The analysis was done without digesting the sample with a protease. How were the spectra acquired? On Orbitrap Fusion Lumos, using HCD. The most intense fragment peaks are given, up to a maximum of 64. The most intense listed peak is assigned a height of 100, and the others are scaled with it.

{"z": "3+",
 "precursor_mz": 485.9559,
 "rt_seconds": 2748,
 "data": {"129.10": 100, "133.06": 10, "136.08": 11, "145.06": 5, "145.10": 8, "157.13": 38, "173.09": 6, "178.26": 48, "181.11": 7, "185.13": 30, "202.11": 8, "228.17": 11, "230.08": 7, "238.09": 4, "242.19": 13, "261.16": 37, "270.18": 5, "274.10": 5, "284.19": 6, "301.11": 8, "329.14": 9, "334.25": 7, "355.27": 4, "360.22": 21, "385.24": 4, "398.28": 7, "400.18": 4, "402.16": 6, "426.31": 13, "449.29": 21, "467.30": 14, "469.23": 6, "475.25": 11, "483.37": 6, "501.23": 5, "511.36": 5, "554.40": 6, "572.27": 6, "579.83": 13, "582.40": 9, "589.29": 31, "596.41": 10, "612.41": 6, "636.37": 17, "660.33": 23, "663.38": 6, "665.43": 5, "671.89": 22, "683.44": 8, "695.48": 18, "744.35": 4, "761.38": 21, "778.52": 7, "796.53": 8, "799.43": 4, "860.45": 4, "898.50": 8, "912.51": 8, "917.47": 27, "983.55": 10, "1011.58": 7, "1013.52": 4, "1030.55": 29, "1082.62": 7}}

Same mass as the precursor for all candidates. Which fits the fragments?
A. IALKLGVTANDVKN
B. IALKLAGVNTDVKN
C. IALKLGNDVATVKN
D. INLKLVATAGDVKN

A, which is IALKLGVTANDVKN.

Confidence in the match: confident, 99%
Assigned peaks: 157.13 a2 | 261.16 y2 | 589.29 y5 | 185.13 b2 | 1030.55 y10 | 917.47 y9 | 660.33 y6 | 671.89 y13(2+) | 360.22 y3 | 761.38 y7 | 695.48 b7 | 636.37 y12(2+) | 579.83 y11(2+) | 426.31 b4 | 242.19 int LK | 228.17 int VK | 475.25 y4 | 133.06 y1 | 596.41 b6 | 329.14 int NDV | 796.53 b8 | 301.11 int AND | 145.10 int TA-28 | 398.28 int KLGV | 230.08 int ND | 778.52 b8-18 | 173.09 int TA | 572.27 y5-17 | 663.38 y13-17(2+) | 402.16 int TAND | 270.18 int LGV | 1013.52 y10-17 | 860.45 y8 | 355.27 int LKL | 744.35 y7-17 | 400.18 int ANDV